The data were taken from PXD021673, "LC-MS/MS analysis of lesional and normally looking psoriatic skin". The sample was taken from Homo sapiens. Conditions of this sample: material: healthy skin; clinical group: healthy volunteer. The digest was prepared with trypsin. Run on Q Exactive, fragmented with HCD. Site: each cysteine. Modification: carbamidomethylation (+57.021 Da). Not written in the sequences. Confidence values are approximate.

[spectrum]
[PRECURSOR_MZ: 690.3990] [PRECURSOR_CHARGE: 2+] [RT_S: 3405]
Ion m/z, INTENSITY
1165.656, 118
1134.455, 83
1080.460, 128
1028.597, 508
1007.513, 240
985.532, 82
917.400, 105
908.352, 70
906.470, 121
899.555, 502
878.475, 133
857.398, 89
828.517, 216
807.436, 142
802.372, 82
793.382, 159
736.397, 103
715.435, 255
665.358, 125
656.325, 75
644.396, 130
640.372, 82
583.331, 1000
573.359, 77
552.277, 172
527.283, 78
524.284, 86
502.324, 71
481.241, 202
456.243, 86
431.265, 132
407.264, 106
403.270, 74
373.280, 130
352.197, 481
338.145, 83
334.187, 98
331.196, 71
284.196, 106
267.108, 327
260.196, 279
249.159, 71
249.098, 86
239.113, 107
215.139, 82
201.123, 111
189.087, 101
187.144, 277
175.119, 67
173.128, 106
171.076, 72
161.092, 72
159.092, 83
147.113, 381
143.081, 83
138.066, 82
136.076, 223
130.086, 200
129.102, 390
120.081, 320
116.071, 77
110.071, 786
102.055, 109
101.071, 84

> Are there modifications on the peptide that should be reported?
None to report.

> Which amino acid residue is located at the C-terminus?
The residue is lysine (K).

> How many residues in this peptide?
13 amino acid residues.

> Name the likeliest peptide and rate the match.
TLHEALAAAELLK [99%]

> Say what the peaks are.
- 147.11: y1
- 260.20: y2
- 373.28: y3
- 502.32: y4
- 573.36: y5
- 644.40: y6
- 715.44: y7
- 828.52: y8
- 899.56: y9
- 1028.60: y10
- 1165.66: y11
- 583.33: y11++
- 215.14: b2
- 352.20: b3
- 481.24: b4
- 552.28: b5
- 665.36: b6
- 736.40: b7
- 807.44: b8
- 878.48: b9
- 1007.51: b10
- 129.10: y1-H2O
- 130.09: y1-NH3
- 334.19: b3-H2O
- 187.14: a2
- 524.28: a5
- 143.08: AA internal
- 239.11: HE-CO internal
- 249.10: HE-H2O internal
- 267.11: HE internal
- 338.15: HEA internal
- 102.06: immonium E
- 110.07: immonium H

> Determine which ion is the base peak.
m/z 583.331 = y11++; the last 11 residues (HEALAAAELLK), charge 2+.

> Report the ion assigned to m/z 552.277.
The peak at m/z 552.277 is b5: the first 5 residues (TLHEA), charge 1+.

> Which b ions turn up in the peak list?
b2, b3, b4, b5, b6, b7, b8, b9 and b10.

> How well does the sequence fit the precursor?
Referenced to the computed m/z of 690.3983, the error is +1.0 ppm.